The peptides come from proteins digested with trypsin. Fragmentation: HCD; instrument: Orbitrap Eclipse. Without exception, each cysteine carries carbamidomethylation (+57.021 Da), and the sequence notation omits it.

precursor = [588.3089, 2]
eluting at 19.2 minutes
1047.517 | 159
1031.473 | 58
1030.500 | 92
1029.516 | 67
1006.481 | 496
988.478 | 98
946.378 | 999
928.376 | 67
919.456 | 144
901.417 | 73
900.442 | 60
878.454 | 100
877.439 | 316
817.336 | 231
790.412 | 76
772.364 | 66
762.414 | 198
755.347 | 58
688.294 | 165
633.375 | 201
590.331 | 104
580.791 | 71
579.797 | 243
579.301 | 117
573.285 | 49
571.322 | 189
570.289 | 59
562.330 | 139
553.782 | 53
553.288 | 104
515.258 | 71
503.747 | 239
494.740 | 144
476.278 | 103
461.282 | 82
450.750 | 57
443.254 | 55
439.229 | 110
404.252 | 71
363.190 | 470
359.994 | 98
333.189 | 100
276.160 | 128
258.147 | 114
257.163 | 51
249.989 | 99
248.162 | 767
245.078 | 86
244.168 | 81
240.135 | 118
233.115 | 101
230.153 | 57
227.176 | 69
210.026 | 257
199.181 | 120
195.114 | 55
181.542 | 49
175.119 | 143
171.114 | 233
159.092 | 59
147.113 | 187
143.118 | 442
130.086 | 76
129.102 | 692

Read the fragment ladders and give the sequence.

Neutral precursor mass: 1174.603 Da, from m/z 588.3089 at charge 2+.

Reading the y ions from the C-terminus, with water plus a proton (19.018) as the start:
y1 147.113: +128.095 = K
y2 276.160: +129.047 = E
y3 404.252: +128.092 = K
y4 590.331: +186.079 = W
y6 790.412: +200.081 = a gap that may be A + E (this step gives no order)
y7 919.456: +129.044 = E
y8 1047.517: +128.061 = Q
Step from the last y ion to MH+: 128.09 = K

b ladder, starting at 1.007 for a proton, read from the N-terminus:
b2 257.163: +256.156 = a gap that may be K + Q (this step gives no order)
b(n) 772.364: +515.201 = a gap of unknown composition
b(n) 1029.516: +257.152 = a gap that may be E + K, or R + T (this step gives no order)
Remainder from the last b ion to MH+ minus water: 128.08 = K

Result: KQE<gap 200.081>WKEK, incomplete where a mass is shown.

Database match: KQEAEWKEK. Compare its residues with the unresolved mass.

200.081 Da is AE, whose residues add up to 200.080.
Whole peptide: calculated 1174.598 Da, measured 1174.603.

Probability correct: 99%
Labelled peaks: 129.102: y1-H2O, 579.797: precursor-NH3²⁺, 147.113: y1, 1047.517: y8, 919.456: y7, 276.160: y2, 240.135: b2-NH3, 579.301: precursor-H2O²⁺, 258.147: y2-H2O, 439.229: b4-H2O, 590.331: y4, 1030.500: y8-NH3, 790.412: y6, 130.086: y1-NH3, 404.252: y3, 515.258: b8²⁺, 1029.516: b8, 772.364: b6, 159.092: immonium W, 755.347: b6-NH3, 257.163: b2